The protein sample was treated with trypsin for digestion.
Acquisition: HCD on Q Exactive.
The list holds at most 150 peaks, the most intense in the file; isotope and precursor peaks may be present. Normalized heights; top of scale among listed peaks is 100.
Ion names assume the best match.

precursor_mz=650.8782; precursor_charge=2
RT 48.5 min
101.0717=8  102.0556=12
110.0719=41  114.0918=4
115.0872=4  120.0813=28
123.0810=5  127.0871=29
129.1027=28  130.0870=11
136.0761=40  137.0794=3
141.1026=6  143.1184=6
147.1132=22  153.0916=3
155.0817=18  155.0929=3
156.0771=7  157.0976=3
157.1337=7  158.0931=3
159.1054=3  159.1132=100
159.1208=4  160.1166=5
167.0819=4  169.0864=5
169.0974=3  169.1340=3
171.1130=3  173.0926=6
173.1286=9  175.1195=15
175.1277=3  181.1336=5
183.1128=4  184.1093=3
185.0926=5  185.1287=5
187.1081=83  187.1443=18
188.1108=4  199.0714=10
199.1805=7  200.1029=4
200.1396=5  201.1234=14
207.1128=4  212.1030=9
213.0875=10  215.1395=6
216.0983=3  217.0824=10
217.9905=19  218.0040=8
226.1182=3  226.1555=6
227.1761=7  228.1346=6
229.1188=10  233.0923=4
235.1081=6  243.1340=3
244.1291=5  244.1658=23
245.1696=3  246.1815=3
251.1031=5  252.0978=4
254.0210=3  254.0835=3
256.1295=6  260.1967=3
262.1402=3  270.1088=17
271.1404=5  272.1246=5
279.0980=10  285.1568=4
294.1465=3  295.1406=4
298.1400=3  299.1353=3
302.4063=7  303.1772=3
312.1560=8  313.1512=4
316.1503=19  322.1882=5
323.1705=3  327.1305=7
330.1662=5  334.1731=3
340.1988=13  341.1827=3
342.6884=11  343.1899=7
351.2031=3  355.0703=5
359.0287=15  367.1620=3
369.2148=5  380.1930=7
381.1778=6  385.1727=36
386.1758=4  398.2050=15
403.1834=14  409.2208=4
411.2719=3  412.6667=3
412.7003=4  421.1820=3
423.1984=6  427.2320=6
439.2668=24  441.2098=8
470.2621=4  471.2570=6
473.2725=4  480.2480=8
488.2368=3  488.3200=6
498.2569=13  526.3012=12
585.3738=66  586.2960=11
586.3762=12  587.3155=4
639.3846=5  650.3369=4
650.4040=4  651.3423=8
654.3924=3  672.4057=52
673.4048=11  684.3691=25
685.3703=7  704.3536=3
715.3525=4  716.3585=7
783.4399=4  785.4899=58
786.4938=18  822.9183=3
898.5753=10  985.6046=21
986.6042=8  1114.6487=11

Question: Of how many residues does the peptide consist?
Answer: Residue count: 11.

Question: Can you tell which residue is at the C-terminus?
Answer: Lysine, i.e. K.

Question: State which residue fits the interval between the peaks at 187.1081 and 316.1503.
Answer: The gap equals 129.0422 and corresponds to glutamate (E), which has a residue mass of 129.0426.

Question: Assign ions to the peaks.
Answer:
102.0556  Imm-E
129.1027  y1-H2O+
130.0870  y1-NH3+
147.1132  y1+
159.1132  a2+
160.1166  a2+ M+1
169.0974  b2-H2O+
187.1081  b2+
188.1108  b2+ M+1
246.1815  y2+
298.1400  b3-H2O+
312.1560  int. ESI-H2O
316.1503  b3+
330.1662  int. ESI
385.1727  b4-H2O+
386.1758  b4-H2O+ M+1
403.1834  b4+
409.2208  int. SPK[+114.0429]-H2O
427.2320  int. SPK[+114.0429]
439.2668  int. PK[+114.0429]V
488.3200  y3+
498.2569  b5-H2O+
526.3012  int. SPK[+114.0429]V
585.3738  y4+
586.3762  y4+ M+1
654.3924  y5-H2O+
672.4057  y5+
673.4048  y5+ M+1
785.4899  y6+
786.4938  y6+ M+1
898.5753  y7+
985.6046  y8+
986.6042  y8+ M+1
1114.6487  y9+

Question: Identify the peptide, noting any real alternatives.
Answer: SVESIISPK[+114.0429]VK - 0.99

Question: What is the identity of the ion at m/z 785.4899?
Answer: The peak at m/z 785.4899 is the ion y6+, which here means the last 6 residues (ISPKVK), charge 1+.

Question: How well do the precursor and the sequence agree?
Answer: A theoretical m/z of 650.8772 puts the error at +1.6 ppm.